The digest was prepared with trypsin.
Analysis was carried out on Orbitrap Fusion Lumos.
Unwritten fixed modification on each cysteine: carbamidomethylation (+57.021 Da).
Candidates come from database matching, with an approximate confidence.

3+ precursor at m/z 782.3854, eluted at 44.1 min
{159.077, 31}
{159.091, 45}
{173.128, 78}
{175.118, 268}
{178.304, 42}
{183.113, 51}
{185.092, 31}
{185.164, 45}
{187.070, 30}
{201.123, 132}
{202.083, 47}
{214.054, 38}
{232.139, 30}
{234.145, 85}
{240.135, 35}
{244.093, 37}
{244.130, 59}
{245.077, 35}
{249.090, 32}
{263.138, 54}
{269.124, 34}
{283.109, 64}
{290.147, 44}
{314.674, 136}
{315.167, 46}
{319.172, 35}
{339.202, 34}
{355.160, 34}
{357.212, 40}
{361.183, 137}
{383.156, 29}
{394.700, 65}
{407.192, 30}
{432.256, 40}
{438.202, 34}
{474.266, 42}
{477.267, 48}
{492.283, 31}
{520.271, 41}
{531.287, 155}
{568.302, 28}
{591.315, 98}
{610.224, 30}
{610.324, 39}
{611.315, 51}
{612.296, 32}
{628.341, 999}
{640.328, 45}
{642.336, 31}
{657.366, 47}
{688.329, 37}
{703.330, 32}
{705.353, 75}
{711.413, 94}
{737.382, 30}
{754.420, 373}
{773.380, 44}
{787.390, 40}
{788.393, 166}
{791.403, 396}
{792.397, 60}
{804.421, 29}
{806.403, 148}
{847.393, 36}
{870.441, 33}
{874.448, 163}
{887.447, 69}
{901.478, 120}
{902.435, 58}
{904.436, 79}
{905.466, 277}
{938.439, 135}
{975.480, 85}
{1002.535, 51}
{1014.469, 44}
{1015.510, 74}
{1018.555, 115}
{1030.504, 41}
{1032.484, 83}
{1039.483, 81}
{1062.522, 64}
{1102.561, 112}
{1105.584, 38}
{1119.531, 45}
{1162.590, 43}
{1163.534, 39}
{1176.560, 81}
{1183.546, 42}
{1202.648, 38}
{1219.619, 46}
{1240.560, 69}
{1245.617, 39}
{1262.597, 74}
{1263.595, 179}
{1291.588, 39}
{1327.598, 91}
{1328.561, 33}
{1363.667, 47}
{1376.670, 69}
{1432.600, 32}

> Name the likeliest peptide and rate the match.
* KDLYANTVLSGGSTMYPGISDR: confident

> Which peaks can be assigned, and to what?
175.118 = y1; 202.083 = internal SGG; 244.130 = b2; 290.147 = y2; 315.167 = internal NTV; 339.202 = b3-H2O; 357.212 = b3; 394.700 = b7-H2O^2; 492.283 = a4; 520.271 = b4; 591.315 = b5; 610.324 = b12^2; 688.329 = b6-NH3; 705.353 = b6; 788.393 = b7-H2O; 806.403 = b7; 887.447 = b8-H2O; 904.436 = y18-H2O^2; 905.466 = b8; 938.439 = y8; 1018.555 = b9; 1039.483 = y9; 1105.584 = b10; 1162.590 = b11; 1183.546 = y11; 1219.619 = b12; 1240.560 = y12; 1327.598 = y13

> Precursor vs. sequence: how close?
A theoretical m/z of 782.3862 puts the error at -1.1 ppm.

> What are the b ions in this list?
b2, b3, b4, b5, b6, b7, b8, b9, b10, b11 and b12.

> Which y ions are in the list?
y1, y2, y8, y9, y11, y12 and y13.

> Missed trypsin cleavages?
missed=1; after K1.